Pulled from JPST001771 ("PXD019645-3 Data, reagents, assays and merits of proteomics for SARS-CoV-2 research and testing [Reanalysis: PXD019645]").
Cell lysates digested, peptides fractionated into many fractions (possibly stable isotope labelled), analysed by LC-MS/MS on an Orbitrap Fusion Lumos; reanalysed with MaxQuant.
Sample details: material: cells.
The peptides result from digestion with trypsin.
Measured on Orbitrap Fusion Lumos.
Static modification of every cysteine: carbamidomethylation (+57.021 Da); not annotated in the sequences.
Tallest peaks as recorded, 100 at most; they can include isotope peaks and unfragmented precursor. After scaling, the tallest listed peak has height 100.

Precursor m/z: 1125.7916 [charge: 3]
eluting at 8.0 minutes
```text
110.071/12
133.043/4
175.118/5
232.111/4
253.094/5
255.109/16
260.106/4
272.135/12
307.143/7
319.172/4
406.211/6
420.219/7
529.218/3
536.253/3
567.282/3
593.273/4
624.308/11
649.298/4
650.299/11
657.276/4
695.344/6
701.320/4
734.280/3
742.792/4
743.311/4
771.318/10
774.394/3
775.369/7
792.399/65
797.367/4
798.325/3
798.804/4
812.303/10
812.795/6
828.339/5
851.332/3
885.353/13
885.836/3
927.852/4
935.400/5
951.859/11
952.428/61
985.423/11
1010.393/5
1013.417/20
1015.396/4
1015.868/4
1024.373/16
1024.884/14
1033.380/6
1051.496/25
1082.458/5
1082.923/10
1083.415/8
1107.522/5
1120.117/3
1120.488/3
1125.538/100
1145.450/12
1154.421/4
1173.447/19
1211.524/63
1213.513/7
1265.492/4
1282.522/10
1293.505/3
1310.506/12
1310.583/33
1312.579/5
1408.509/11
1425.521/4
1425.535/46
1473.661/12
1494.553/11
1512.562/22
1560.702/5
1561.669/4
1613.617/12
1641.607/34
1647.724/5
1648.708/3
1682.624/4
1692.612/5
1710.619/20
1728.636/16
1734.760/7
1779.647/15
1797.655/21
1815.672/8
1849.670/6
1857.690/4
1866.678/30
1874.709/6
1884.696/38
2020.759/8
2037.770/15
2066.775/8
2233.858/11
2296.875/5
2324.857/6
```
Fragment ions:
175.118  y1 +R
319.172  y3 +GS
420.219  y4 +T
567.282  y5 +F
624.308  y6 +G
695.344  y7 +A
792.399  y8 +P
952.428  y9 +C
1051.496  y10 +V
1211.524  y11 +C
1310.583  y12 +V
1473.661  y13 +Y
1560.702  y14 +S
1647.724  y15 +S
1734.760  y16 +S
272.135  b2 +DR
529.218  b4 +PC
657.276  b5 +Q
771.318  b6 +N
828.339  b7 +G
885.353  b8 +G
1013.417  b9 +Q
1173.447  b10 +C
1310.506  b11 +H
1425.535  b12 +D
1512.562  b13 +S
1641.607  b14 +E
1728.636  b15 +S
1815.672  b16 +S
951.859  b17^2 +S
1033.380  b18^2 +Y
1082.923  b19^2 +V
2324.857  b20 +C
774.394  y8-H2O
775.369  y8-NH3
935.400  y9-NH3
255.109  b2-NH3
1408.509  b12-NH3
1494.553  b13-H2O
812.303  b14-H2O^2
1710.619  b15-H2O
1797.655  b16-H2O
1884.696  b17-H2O
1024.373  b18-H2O^2
1154.421  b20-NH3^2
985.423  a9
1145.450  a10
1613.617  a14
2296.875  a20
1120.117  parent-NH3^3
232.111  int. VC-CO
253.094  int. HD
260.106  int. VC
110.071  imm. H
133.043  imm. C(cam)
1024.884  b18-H2O^2 iso1
Sequence: DRPCQNGGQCHDSESSSYVCVCPAGFTGSR - firm
Elemental formula: C133H203N45O51S4
Precursor error: -0.8 ppm
Backbone bonds with an ion: 26 of 29
Measured neutral mass: 3374.353 Da